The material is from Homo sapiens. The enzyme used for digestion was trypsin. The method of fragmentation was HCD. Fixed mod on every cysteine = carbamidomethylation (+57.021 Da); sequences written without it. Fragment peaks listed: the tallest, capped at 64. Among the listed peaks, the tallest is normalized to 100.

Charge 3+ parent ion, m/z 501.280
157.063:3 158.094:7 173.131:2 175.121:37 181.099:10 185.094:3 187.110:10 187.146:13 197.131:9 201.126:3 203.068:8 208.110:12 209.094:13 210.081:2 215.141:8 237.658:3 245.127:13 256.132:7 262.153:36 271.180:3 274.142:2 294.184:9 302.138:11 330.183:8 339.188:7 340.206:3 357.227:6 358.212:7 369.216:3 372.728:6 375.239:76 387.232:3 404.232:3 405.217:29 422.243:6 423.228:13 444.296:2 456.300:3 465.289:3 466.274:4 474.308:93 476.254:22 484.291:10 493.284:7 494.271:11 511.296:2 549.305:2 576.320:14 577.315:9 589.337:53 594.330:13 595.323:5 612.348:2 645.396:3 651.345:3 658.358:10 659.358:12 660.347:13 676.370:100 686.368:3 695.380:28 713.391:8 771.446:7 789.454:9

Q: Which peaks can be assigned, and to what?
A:
175.121	y1 +R
262.153	y2 +S
375.239	y3 +L
474.308	y4 +V
237.658	y4++
589.337	y5 +D
676.370	y6 +S
789.454	y7 +L
511.296	b5
612.348	b6 +T
713.391	b7 +T
158.094	y1-NH3
245.127	y2-NH3
357.227	y3-H2O
358.212	y3-NH3
456.300	y4-H2O
658.358	y6-H2O
771.446	y7-H2O
208.110	b2-H2O
209.094	b2-NH3
422.243	b4-H2O
423.228	b4-NH3
493.284	b5-H2O
494.271	b5-NH3
594.330	b6-H2O
695.380	b7-H2O
173.131	internal LS-CO
187.146	internal LT-CO
197.131	internal LT-H2O
201.126	internal LS
203.068	internal SD
215.141	internal LT
256.132	internal TAT-H2O
274.142	internal TAT
302.138	internal SDV

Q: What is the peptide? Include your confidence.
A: QPLTATTLSDVLSR (confidence 0.99)

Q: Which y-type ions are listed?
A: y1, y2, y3, y4, y5, y6 and y7.